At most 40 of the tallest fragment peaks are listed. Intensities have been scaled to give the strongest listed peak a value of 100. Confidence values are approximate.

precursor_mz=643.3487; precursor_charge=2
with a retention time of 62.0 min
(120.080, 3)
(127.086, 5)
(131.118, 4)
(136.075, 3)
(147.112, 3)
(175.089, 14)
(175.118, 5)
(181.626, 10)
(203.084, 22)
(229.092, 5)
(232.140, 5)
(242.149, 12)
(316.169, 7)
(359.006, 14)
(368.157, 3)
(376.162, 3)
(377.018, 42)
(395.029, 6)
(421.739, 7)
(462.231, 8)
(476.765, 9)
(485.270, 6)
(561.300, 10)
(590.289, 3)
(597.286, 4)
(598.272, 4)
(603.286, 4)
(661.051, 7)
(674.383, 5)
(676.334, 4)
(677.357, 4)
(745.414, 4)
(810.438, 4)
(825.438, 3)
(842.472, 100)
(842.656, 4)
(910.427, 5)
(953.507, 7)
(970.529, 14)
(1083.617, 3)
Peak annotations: 842.47 -> y8, 203.08 -> b2, 970.53 -> y9, 175.09 -> a2, 242.15 -> IQ internal, 561.30 -> y5, 476.77 -> y9-H2O^2, 462.23 -> y4, 316.17 -> b3, 421.74 -> y8^2, 953.51 -> y9-NH3, 175.12 -> y1, 232.14 -> y2, 674.38 -> y6, 745.41 -> y7, 825.44 -> y8-NH3, 1083.62 -> y10
Proposed peptide: AMIQPALVTEGR [confident, 99%]
Formula: C55H96N16O17S
Theoretical neutral mass: 1284.6860 Da
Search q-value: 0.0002
Measured neutral mass: 1284.683 Da

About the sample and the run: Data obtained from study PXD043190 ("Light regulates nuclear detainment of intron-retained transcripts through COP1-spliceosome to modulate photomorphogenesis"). Material from Arabidopsis thaliana was analysed. Recorded for this sample: genotype: DCS3 overexpression (HA tag); treatment: immunoprecipitation bait DCS3 (HA tag). Proteolysis: trypsin. Tandem mass spectra were obtained on Orbitrap Fusion by means of HCD fragmentation.